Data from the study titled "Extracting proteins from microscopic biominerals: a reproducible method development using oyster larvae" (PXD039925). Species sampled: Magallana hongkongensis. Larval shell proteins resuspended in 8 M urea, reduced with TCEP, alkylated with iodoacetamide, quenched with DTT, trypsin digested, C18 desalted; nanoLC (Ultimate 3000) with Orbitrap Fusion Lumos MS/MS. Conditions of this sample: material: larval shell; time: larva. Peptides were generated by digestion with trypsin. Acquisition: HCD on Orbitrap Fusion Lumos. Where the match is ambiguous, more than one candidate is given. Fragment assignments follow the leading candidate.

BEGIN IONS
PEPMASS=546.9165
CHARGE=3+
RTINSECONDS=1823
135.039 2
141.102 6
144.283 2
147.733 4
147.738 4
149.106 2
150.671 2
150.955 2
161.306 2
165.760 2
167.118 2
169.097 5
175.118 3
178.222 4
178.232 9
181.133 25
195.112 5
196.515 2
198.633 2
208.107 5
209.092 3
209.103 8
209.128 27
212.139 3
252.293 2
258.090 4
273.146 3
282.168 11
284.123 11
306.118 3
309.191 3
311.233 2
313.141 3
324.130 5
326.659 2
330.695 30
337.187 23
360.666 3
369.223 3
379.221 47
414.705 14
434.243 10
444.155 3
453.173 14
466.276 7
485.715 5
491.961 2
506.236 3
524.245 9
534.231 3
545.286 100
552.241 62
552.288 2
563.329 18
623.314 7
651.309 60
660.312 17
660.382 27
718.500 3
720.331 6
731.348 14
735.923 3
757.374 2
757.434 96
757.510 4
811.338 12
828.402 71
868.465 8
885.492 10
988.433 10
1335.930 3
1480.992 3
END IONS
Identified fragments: y4 (545.286); y7 (828.402); b5 (552.241); b6 (651.309); y5 (660.312); b4 (453.173); y7²⁺ (414.705); y6 (731.348); b7 (811.338); PAD internal (284.123); y8 (988.433); a5 (524.245); b2 (209.103); a6 (623.314); PA-CO internal (141.102); b3 (324.130); PA internal (169.097); y8-H2O²⁺ (485.715); C[Carbamidomethyl]P internal (258.090); y4²⁺ (273.146); C[Carbamidomethyl]PAD internal (444.155); b3-H2O (306.118); b5-H2O (534.231); y1 (175.118)
Best candidate: HADEVVC[Carbamidomethyl]PADPC[Carbamidomethyl]LR (confidence 99%)
Molecular formula: C67H107N21O23S2
Order not shown by the fragments: H1-A2, P11-L13